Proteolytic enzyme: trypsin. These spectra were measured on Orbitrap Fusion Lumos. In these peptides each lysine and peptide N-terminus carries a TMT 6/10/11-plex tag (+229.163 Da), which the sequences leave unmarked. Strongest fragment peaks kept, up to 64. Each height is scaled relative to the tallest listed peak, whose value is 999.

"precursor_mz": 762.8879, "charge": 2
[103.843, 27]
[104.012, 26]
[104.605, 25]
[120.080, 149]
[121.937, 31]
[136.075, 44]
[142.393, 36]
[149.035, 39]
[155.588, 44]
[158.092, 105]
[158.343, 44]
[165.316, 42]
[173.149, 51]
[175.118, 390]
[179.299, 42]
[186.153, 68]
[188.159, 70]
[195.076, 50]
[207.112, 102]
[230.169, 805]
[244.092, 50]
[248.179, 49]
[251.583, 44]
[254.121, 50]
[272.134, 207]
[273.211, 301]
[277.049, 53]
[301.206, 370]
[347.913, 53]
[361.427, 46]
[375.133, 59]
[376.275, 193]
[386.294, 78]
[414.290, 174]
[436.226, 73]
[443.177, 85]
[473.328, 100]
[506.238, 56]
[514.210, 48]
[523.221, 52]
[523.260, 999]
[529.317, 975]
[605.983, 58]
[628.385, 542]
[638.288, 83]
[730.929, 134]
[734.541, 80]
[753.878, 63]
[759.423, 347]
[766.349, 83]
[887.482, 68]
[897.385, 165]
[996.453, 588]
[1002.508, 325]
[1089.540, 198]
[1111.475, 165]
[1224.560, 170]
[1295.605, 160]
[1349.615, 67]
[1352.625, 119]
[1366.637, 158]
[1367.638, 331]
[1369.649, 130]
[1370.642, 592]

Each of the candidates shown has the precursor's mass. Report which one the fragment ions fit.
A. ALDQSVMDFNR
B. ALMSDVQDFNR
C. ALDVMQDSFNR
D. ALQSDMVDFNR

Best fit: C

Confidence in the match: firm, 99%
Assigned peaks: 523.260 (y4), 529.317 (b3), 230.169 (cleaved tag), 996.453 (y8), 628.385 (b4), 175.118 (y1), 301.206 (b1), 759.423 (b5), 1002.508 (b7), 273.211 (a1), 272.134 (y2-NH3), 1089.540 (b8), 414.290 (b2), 1224.560 (y10), 897.385 (y7), 1111.475 (y9), 120.080 (imm F), 158.092 (y1-NH3), 766.349 (y6), 638.288 (y5), 386.294 (a2), 436.226 (y3), 887.482 (b6), 753.878 (precursor-H2O^2), 375.133 (int(MQD)), 506.238 (y4-NH3), 244.092 (int(QD))